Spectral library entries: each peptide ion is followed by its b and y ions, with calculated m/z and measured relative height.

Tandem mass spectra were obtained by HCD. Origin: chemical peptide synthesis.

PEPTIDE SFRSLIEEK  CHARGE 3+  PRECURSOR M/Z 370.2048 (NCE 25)
147.113 / 372 y1
196.108 / 33 b3(2+)
203.103 / 9 y3(2+)
235.108 / 49 b2
239.624 / 63 b4(2+)
259.645 / 173 y4(2+)
276.155 / 513 y2
296.166 / 93 b5(2+)
352.708 / 8 b6(2+)
391.209 / 128 b3
405.198 / 506 y3
417.229 / 3 b7(2+)
437.753 / 598 y7(2+)
478.241 / 279 b4
511.287 / 732 y8(2+)
518.282 / 637 y4
591.325 / 1000 b5
631.366 / 21 y5
704.409 / 66 b6
718.398 / 19 y6
833.452 / 14 b7

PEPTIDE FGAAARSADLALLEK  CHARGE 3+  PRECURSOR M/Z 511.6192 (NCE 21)
147.113 / 13 y1
205.097 / 226 b2
276.134 / 94 b3
331.174 / 9 b7(2+)
347.171 / 30 b4
366.693 / 21 b8(2+)
389.239 / 15 y3
401.239 / 10 y7(2+)
424.206 / 37 b9(2+)
480.749 / 17 b10(2+)
502.324 / 31 y4
516.267 / 23 b11(2+)
558.325 / 22 y10(2+)
572.809 / 14 b12(2+)
573.361 / 37 y5
593.843 / 182 y11(2+)
629.351 / 353 b13(2+)
629.362 / 353 y12(2+)
664.880 / 729 y13(2+)
686.445 / 38 y6
693.391 / 1000 y14(2+)
801.472 / 34 y7
847.406 / 12 b9

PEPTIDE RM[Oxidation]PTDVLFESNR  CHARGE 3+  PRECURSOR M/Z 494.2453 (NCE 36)
175.119 / 199 y1
289.162 / 16 y2
304.144 / 65 b2
326.656 / 16 y5(2+)
376.194 / 408 y3
502.244 / 19 b4
505.237 / 486 y4
553.271 / 571 b9(2+)
617.271 / 964 b5
652.305 / 1000 y5
716.340 / 485 b6
829.424 / 135 b7

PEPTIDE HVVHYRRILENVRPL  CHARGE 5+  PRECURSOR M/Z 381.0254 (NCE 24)
132.102 / 84 y1
229.155 / 308 y2
237.135 / 59 b2
242.666 / 13 y4(2+)
364.208 / 56 y6(2+)
385.256 / 489 y3
392.237 / 34 b9(3+)
435.251 / 410 b10(3+)
473.262 / 1000 b4
473.265 / 1000 b11(3+)
477.293 / 40 y8(2+)
484.324 / 61 y4
506.288 / 76 b12(3+)
558.322 / 21 b13(3+)

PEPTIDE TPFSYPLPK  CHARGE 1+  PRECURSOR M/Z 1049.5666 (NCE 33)
147.113 / 35 y1
199.108 / 55 b2
244.166 / 1000 y2
346.176 / 100 b3
357.250 / 53 y3
433.208 / 188 b4
454.302 / 913 y4
596.271 / 175 b5
617.366 / 158 y5
693.324 / 82 b6
704.398 / 127 y6
806.408 / 162 b7
851.466 / 42 y7
948.519 / 73 y8

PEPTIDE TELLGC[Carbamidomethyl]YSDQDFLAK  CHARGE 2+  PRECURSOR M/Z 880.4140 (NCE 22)
147.113 / 93 y1
218.150 / 162 y2
231.098 / 469 b2
331.234 / 105 y3
344.182 / 804 b3
457.266 / 250 b4
478.302 / 64 y4
514.287 / 67 b5
623.774 / 54 y10(2+)
674.318 / 107 b6
708.827 / 224 y12(2+)
721.388 / 61 y6
765.369 / 598 y13(2+)
829.890 / 38 y14(2+)
836.415 / 142 y7
837.381 / 111 b7
923.447 / 293 y8
1086.510 / 406 y9
1246.541 / 302 y10
1282.526 / 40 b11
1303.562 / 1000 y11
1416.646 / 302 y12
1429.594 / 32 b12
1529.730 / 55 y13
1542.678 / 46 b13

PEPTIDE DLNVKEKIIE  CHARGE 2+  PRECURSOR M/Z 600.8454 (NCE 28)
148.060 / 368 y1
229.118 / 455 b2
261.145 / 1000 y2
343.161 / 695 b3
374.229 / 40 y3
380.234 / 20 y6(2+)
414.235 / 133 b7(2+)
429.768 / 39 y7(2+)
442.230 / 257 b4
470.777 / 466 b8(2+)
486.790 / 547 y8(2+)
502.324 / 68 y4
527.319 / 648 b9(2+)
543.332 / 310 y9(2+)
570.325 / 25 b5
631.366 / 171 y5
699.367 / 136 b6
759.461 / 484 y6
827.462 / 326 b7
858.529 / 204 y7
940.546 / 638 b8
972.572 / 221 y8
1053.630 / 77 b9

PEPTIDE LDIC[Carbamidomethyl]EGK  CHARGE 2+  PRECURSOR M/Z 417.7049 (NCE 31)
147.113 / 108 y1
204.134 / 203 y2
229.118 / 307 b2
303.649 / 58 y5(2+)
333.177 / 185 y3
493.208 / 559 y4
606.292 / 747 y5
721.319 / 1000 y6

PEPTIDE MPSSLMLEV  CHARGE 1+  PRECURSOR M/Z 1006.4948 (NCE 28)
229.101 / 56 b2
247.129 / 40 y2
316.133 / 76 b3
360.213 / 44 y3
403.165 / 190 b4
491.253 / 52 y4
516.249 / 1000 b5
604.337 / 22 y5
647.289 / 764 b6
760.373 / 506 b7
875.454 / 119 y8
889.416 / 444 b8

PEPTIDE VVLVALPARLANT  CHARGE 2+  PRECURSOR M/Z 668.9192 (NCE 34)
120.066 / 9 y1
199.144 / 641 b2
234.108 / 22 y2
312.228 / 486 b3
371.714 / 39 y7(2+)
411.297 / 76 b4
428.256 / 8 y8(2+)
482.334 / 86 b5
574.331 / 17 y5
595.418 / 7 b6
645.368 / 22 y6
742.421 / 1000 y7
855.505 / 278 y8
919.609 / 10 b9
926.542 / 599 y9
1025.610 / 264 y10
1032.693 / 5 b10
1103.730 / 23 b11
1138.694 / 180 y11
1237.763 / 6 y12

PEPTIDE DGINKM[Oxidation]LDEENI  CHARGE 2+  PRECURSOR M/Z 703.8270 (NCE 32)
132.102 / 413 y1
173.056 / 135 b2
246.145 / 1000 y2
286.140 / 500 b3
375.187 / 80 y3
394.702 / 23 b7(2+)
400.183 / 238 b4
452.216 / 267 b8(2+)
516.737 / 173 b9(2+)
528.278 / 214 b5
581.258 / 103 b10(2+)
675.313 / 420 b6
788.397 / 553 b7
903.424 / 600 b8
1007.471 / 67 y8
1032.467 / 275 b9
1121.514 / 86 y9
1161.509 / 250 b10
1275.552 / 83 b11

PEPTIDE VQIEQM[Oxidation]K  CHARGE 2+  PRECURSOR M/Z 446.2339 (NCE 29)
147.113 / 538 y1
228.134 / 782 b2
294.148 / 270 y2
341.218 / 36 b3
422.207 / 147 y3
551.249 / 313 y4
664.333 / 1000 y5

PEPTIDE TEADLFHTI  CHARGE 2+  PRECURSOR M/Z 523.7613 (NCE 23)
132.102 / 56 y1
231.098 / 734 b2
233.150 / 76 y2
302.135 / 101 b3
370.208 / 82 y3
407.690 / 17 b7(2+)
417.162 / 58 b4
458.214 / 30 b8(2+)
473.237 / 26 y8(2+)
517.277 / 126 y4
530.246 / 29 b5
630.361 / 83 y5
745.388 / 183 y6
814.373 / 17 b7
816.425 / 1000 y7
945.468 / 60 y8

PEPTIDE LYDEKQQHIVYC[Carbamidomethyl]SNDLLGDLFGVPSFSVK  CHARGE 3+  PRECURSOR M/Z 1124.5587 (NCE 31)
147.113 / 30 y1
246.181 / 19 y2
277.155 / 44 b2
333.213 / 84 y3
392.182 / 68 b3
480.282 / 58 y4
521.224 / 30 b4
521.751 / 74 b8(2+)
567.314 / 29 y5
578.293 / 48 b9(2+)
627.828 / 40 b10(2+)
649.319 / 13 b5
664.366 / 1000 y6
709.359 / 26 b11(2+)
763.435 / 54 y7
777.378 / 49 b6
789.375 / 35 b12(2+)
820.456 / 273 y8
832.891 / 10 b13(2+)
889.912 / 24 b14(2+)
905.436 / 42 b7
947.425 / 217 b15(2+)
967.525 / 242 y9
1003.967 / 88 b16(2+)
1042.495 / 78 b8
1060.510 / 52 b17(2+)
1080.609 / 109 y10
1089.020 / 15 b18(2+)
1146.534 / 49 b19(2+)
1155.579 / 130 b9
1195.636 / 77 y11
1203.076 / 14 b20(2+)
1252.657 / 324 y12
1254.648 / 219 b10
1365.741 / 116 y13
1417.711 / 55 b11
1478.825 / 27 y14
1593.852 / 15 y15